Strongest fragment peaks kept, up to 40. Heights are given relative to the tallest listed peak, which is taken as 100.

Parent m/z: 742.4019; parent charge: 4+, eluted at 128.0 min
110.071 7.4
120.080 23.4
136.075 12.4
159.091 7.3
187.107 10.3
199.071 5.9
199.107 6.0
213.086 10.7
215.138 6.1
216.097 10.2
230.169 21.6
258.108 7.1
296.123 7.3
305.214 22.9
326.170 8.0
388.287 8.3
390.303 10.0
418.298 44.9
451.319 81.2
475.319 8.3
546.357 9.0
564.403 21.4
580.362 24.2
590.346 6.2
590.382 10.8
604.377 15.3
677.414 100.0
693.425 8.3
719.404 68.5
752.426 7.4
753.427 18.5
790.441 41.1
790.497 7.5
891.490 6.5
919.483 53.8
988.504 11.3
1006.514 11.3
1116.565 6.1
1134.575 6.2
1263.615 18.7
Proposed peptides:
1. [TMTpro]-LWDAESQEAGLETLLSEIPEK[TMTpro] (99%)
Molecular formula: C120[13C]14H214N26[15N]4O44
Theoretical neutral mass: 2965.5781 Da
Mass error: +0.1 ppm
Matched intensity: 73%
Source protein: Nesprin-3 (Syne3, Q4FZC9)
Species: Mus musculus
Measured neutral mass: 2965.578 Da
Order not shown by the fragments: A9-E17
Fragment assignments: imm. W (159.091); TL internal (215.138); SQ internal (216.097); QE internal (258.108); cleaved tag (305.214); a(1) (390.303); b(1) (418.298); y(1) (451.319); y(2) (580.362); b(2) (604.377); y(3) (677.414); b(3) (719.404); b(4) (790.441); y(4) (790.497); a(5) (891.490); b(5) (919.483); b(6)-18 (988.504); b(6) (1006.514); b(7)-18 (1116.565); b(7) (1134.575); b(8) (1263.615)

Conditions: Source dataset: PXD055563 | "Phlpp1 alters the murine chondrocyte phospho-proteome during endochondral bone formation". Sample organism: Mus musculus. Sample details: material: chondrocytes; extract: total protein (unenriched); fraction: 01. Peptides were produced with trypsin as the protease. Mass spectrometer used: Orbitrap Fusion Lumos.